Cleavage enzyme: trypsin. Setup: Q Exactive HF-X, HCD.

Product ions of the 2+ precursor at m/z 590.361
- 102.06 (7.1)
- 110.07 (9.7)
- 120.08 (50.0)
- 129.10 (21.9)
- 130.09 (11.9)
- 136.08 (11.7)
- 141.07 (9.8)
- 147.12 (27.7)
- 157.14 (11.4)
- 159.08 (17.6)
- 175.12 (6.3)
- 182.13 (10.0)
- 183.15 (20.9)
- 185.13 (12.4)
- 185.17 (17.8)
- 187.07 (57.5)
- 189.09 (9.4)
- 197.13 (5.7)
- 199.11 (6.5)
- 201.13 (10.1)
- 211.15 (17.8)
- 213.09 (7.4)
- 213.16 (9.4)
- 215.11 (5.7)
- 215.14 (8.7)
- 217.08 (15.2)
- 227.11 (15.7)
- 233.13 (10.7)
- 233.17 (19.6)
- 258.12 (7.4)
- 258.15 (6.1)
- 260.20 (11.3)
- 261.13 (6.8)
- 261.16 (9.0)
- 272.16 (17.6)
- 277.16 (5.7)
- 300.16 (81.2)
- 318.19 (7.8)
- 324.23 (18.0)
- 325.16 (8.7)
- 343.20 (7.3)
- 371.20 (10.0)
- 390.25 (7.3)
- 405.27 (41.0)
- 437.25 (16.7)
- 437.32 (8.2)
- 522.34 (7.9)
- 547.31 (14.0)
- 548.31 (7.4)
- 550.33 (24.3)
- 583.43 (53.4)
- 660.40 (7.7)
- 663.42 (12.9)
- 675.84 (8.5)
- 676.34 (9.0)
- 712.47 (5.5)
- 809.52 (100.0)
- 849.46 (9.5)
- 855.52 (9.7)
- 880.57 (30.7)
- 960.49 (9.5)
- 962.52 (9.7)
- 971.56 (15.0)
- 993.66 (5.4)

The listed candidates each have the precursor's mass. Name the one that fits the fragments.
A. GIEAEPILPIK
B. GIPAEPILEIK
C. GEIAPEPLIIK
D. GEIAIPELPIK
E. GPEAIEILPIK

C, peptide GEIAPEPLIIK. b and y ions matched: 8 for A, 3 for B, 10 for C, 8 for D and 4 for E.

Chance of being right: 99%
What each peak is: 809.52 y(7), 300.16 b(3), 187.07 b(2), 583.43 y(5), 405.27 y(7)^2+, 880.57 y(8), 147.12 y(1), 550.33 int PEPLI, 129.10 y(1)-H2O, 183.15 int PL-CO, 324.23 int PLI, 211.15 int PL, 159.08 a(2), 272.16 a(3), 437.25 int PEPL, 227.11 int PE, 663.42 int PEPLII, 185.13 int IA, 130.09 y(1)-NH3, 157.14 int IA-CO, 260.20 y(2), 371.20 b(4), 676.34 b(7)-H2O, 437.32 int PLII, 343.20 a(4), 102.06 imm(E), 199.11 int PE-CO, 712.47 y(6), 993.66 y(9)